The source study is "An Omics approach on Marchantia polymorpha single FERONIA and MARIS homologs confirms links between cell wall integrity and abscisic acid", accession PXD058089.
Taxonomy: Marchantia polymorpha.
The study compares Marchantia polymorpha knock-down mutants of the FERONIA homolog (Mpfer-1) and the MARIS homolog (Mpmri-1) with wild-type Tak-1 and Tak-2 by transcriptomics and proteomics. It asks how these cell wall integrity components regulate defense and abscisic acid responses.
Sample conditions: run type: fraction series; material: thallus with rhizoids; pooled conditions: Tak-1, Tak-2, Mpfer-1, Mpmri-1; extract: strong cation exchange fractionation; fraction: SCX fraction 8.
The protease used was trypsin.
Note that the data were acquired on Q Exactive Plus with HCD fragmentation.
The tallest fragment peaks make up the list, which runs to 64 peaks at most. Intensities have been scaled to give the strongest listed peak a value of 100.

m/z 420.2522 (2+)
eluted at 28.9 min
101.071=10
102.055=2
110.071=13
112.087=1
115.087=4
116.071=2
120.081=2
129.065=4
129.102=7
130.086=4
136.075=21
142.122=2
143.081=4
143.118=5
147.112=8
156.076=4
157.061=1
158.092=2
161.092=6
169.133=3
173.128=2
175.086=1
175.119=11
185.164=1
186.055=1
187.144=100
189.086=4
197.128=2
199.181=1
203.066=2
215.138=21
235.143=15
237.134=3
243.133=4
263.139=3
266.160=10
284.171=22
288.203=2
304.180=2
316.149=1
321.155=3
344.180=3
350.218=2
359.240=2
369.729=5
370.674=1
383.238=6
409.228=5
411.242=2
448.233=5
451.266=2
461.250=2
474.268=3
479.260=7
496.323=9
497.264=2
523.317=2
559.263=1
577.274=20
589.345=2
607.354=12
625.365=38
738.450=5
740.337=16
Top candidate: TLELVHK
Conf.: almost certain
Modifications: none; Molecular formula: C38H66N10O11; Precursor error: -1.7 ppm; Intensity explained: 61%; Bonds covered: 6 of 6; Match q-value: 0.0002; Protein's organism: Marchantia polymorpha; Observed mass: 838.490 Da
Identified fragments: 102.055 (imm(E)) | 110.071 (imm(H)) | 129.102 (y1-18) | 130.086 (y1-17) | 147.112 (y1) | 187.144 (a2) | 197.128 (b2-18) | 215.138 (b2) | 237.134 (int VH) | 243.133 (int LE) | 266.160 (y2-18) | 284.171 (y2) | 304.180 (y5-18^2) | 344.180 (b3) | 350.218 (int LVH) | 369.729 (y6^2) | 383.238 (y3) | 411.242 (parent-18^2) | 479.260 (int ELVH) | 496.323 (y4) | 607.354 (y5-18) | 625.365 (y5) | 738.450 (y6)